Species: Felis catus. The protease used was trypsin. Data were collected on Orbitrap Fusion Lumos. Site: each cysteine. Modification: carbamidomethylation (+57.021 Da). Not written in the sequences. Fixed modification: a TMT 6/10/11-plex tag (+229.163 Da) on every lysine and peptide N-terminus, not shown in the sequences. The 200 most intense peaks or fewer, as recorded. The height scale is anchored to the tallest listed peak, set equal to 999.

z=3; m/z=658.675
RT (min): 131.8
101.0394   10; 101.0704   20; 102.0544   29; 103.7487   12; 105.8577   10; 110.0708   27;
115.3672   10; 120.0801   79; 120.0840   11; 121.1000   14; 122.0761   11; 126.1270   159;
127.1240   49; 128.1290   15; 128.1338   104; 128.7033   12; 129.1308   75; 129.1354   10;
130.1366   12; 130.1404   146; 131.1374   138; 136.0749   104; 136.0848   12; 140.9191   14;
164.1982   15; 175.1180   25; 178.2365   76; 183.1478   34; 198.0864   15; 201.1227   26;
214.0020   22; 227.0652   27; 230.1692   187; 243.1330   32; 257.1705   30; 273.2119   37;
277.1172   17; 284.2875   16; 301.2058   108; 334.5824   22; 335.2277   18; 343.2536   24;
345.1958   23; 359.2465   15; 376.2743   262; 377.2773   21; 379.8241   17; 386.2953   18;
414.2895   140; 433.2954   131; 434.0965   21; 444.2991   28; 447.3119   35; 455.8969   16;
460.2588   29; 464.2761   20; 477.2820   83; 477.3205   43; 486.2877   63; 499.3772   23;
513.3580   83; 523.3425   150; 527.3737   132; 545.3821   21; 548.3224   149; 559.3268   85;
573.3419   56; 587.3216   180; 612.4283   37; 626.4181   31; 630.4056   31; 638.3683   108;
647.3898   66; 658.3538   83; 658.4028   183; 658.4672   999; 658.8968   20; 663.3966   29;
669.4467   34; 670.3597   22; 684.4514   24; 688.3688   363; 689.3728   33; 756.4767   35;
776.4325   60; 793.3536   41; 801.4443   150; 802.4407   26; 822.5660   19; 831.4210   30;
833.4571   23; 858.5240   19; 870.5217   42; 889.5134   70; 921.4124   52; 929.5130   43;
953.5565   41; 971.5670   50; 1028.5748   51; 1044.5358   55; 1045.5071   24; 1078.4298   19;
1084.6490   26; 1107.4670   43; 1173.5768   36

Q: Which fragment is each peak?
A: 376.27 is y1, 523.34 is y2, 638.37 is y3, 1045.51 is y6, 444.30 is b2, 573.34 is b3, 688.37 is b4, 801.44 is b5, 929.51 is b6, 1044.54 is b7, 1173.58 is b8, 359.25 is y1-NH3, 670.36 is b4-H2O, 101.07 is imm Q, 102.05 is imm E, 120.08 is imm F, 136.07 is imm Y, 230.17 is tag ion, 126.13 is tag reporter, 127.12 is tag reporter, 128.13 is tag reporter, 128.13 is tag reporter, 129.13 is tag reporter, 129.14 is tag reporter, 130.14 is tag reporter, 130.14 is tag reporter, 131.14 is tag reporter, 377.28 is y1 iso1, 689.37 is b4 iso1, 802.44 is b5 iso1

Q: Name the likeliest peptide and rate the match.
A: TLEDLQDEYDFK
Confidence in the match: near certain, 99%
Close rivals: none